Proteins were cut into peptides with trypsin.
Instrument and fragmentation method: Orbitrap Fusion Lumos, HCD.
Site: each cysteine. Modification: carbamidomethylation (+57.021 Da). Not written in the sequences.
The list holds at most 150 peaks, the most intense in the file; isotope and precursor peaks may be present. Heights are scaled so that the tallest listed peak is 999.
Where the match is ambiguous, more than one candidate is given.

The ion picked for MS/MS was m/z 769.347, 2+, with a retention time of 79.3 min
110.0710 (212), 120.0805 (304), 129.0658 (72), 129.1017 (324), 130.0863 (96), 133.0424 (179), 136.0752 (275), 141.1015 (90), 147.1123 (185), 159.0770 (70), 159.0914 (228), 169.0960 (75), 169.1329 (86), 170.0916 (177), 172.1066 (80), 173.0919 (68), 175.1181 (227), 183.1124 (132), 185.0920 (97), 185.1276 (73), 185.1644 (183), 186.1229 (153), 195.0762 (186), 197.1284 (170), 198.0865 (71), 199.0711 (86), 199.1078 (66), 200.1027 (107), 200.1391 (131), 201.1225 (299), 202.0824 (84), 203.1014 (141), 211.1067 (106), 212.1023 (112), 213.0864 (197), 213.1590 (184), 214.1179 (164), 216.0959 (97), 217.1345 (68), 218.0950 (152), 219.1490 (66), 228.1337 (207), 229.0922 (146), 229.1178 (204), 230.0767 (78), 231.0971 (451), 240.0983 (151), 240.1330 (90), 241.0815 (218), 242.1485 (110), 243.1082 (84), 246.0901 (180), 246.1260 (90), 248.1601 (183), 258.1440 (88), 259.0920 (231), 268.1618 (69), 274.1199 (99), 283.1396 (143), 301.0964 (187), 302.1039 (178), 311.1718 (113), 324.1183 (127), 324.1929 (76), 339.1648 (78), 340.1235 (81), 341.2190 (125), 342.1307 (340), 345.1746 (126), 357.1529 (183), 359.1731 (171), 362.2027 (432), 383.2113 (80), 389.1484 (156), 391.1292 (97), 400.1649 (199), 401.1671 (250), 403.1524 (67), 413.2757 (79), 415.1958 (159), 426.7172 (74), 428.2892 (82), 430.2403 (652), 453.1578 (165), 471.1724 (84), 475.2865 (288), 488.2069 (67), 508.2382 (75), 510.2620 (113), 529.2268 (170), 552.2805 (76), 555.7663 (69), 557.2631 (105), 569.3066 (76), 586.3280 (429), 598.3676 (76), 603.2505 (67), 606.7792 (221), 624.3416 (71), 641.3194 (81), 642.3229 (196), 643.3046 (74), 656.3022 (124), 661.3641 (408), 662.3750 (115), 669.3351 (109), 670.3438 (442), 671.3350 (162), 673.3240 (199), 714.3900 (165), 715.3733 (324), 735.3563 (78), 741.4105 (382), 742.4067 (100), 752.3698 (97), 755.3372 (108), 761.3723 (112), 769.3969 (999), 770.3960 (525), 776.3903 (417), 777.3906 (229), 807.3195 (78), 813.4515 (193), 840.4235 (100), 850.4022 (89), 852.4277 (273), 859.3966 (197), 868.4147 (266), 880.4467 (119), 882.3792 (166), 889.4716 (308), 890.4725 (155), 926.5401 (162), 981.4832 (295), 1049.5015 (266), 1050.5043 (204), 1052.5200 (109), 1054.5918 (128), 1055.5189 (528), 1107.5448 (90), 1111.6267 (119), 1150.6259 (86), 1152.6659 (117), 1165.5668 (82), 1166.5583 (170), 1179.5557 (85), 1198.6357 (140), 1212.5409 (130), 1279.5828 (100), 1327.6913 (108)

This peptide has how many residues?
12 residues in total.

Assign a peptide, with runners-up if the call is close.
EETECLDWLNTK (very strong)

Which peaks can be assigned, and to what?
y1-H2O at 129.1017; y1-NH3 at 130.0863; imm C(cam) at 133.0424; y1 at 147.1123; imm W at 159.0914; a2 at 231.0971; b2-H2O at 241.0815; y2 at 248.1601; b2 at 259.0920; b3-H2O at 342.1307; y3-NH3 at 345.1746; y3 at 362.2027; CLD internal at 389.1484; TEC internal at 391.1292; LDW internal at 415.1958; b4-H2O at 471.1724; y4 at 475.2865; y5 at 661.3641; y6 at 776.3903; y6 13C at 777.3906; y7 at 889.4716; y7 13C at 890.4725; y8 at 1049.5015; y8 13C at 1050.5043; y10 at 1279.5828

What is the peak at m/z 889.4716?
m/z 889.4716 represents y7, namely the last 7 residues (LDWLNTK), charge 1+.

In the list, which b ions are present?
b2.